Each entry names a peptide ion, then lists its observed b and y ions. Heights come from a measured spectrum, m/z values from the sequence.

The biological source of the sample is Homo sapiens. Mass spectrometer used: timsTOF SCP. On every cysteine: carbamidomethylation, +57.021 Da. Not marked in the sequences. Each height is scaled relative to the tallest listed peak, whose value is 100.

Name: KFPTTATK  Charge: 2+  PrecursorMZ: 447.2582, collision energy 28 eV
618.35 <100>[y6]  420.25 <68>[y4]  248.16 <62>[y2]  319.20 <51>[y3]  646.36 <46>[b6]  747.40 <39>[b7]  575.32 <27>[b5]  276.17 <26>[b2]
521.29 <25>[y5]  765.41 <24>[y7]

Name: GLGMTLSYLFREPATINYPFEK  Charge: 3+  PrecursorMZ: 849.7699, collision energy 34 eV
862.95 <100>[y14 2+]  359.17 <91>[b4]  520.28 <90>[y4]  732.88 <90>[y12 2+]  684.85 <88>[b12 2+]  1082.55 <81>[y9]  573.31 <79>[b6]  590.31 <78>[y10 2+]
620.33 <76>[b11 2+]  797.38 <75>[y6]  660.34 <72>[b7]  1011.51 <72>[y8]  733.38 <68>[b13 2+]  988.00 <65>[y16 2+]  806.41 <63>[y13 2+]  1239.66 <60>[b11]
683.34 <59>[y5]  1095.07 <58>[y18 2+]  936.49 <55>[b9]  1189.10 <55>[y20 2+]  1179.60 <50>[y10]  1160.59 <36>[y19 2+]  910.47 <35>[y7]  460.22 <34>[b5]
944.49 <31>[y15 2+]

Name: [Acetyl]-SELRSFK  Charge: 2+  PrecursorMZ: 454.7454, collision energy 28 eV
537.31 <100>[y4]  294.18 <93>[y2]  650.40 <84>[y5]  779.44 <62>[y6]  259.09 <54>[b2]  762.38 <32>[b6]  615.31 <28>[b5]  381.21 <12>[y3]